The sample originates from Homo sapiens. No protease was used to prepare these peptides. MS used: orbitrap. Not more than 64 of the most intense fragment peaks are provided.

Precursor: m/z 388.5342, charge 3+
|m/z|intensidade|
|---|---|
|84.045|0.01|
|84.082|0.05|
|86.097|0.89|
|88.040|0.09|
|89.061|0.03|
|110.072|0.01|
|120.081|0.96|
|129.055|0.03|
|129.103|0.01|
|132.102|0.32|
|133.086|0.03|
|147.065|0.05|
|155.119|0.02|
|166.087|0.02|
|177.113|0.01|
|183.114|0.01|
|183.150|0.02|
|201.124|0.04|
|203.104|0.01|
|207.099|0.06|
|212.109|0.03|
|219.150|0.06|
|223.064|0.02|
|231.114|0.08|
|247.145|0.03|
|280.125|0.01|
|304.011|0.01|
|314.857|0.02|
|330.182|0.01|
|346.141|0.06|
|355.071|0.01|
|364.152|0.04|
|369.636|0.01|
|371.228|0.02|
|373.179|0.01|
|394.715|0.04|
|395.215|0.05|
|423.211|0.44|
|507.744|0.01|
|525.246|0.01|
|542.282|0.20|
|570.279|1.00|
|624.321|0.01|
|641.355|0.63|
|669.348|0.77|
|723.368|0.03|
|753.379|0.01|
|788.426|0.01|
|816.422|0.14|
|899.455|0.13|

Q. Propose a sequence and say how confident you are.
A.
1. REHFVFTDI 0.99

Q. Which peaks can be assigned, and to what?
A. 132.102 is y(1)+, 423.211 is b(3)+, 212.109 is b(3)++, 570.279 is b(4)+, 669.348 is b(5)+, 816.422 is b(6)+, 723.368 is y(6)-H2O+, 203.104 is b(3)-H2O++, 899.455 is b(7)-H2O+, 507.744 is b(8)-H2O++, 395.215 is a(3)+, 542.282 is a(4)+, 641.355 is a(5)+, 788.426 is a(6)+, 219.150 is internal FV-CO, 247.145 is internal FV, 346.141 is internal FTD-H2O, 364.152 is internal FTD, 84.045 is immonium E-H2O, 86.097 is immonium L/I, 88.040 is immonium D, 110.072 is immonium H, 120.081 is immonium F